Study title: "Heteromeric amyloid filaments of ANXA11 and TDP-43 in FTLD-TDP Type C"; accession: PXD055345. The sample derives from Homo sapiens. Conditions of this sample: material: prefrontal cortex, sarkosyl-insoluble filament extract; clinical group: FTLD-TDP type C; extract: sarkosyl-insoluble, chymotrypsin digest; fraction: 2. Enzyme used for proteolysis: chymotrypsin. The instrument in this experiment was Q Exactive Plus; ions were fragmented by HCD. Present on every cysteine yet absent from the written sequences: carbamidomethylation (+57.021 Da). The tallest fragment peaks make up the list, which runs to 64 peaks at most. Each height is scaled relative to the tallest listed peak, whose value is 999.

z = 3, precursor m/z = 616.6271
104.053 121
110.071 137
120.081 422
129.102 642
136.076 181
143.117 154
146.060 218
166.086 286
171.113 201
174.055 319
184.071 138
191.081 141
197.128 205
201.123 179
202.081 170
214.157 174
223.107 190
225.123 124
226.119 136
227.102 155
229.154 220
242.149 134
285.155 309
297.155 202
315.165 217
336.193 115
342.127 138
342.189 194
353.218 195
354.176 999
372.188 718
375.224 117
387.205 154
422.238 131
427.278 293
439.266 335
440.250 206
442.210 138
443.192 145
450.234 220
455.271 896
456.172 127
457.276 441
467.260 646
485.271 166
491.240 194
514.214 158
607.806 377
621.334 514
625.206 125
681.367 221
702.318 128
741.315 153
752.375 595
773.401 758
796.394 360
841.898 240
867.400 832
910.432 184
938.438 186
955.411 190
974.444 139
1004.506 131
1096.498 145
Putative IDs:
1. ARNIPEDNADMARLDF 99%
Chemical formula: C77H122N24O27S
Calculated monoisotopic mass: 1846.8632 Da
Bond coverage: 9 of 15
Source protein: Bifunctional purine biosynthesis protein ATIC (ATIC, P31939)
Protein's organism: Homo sapiens
Order taken from the database: A1-N3, P5-E6, A12-D15
Marked peaks: 104.053 (imm(M)), 120.081 (imm(F)), 166.086 (y1), 342.127 (int(PED)), 342.189 (b3), 427.278 (a4), 455.271 (b4), 456.172 (int(PEDN)), 491.240 (b9++), 621.334 (y5), 681.367 (b6), 752.375 (y6), 796.394 (b7), 841.898 (b15++), 867.400 (y7), 910.432 (b8), 938.438 (y8), 1096.498 (b10)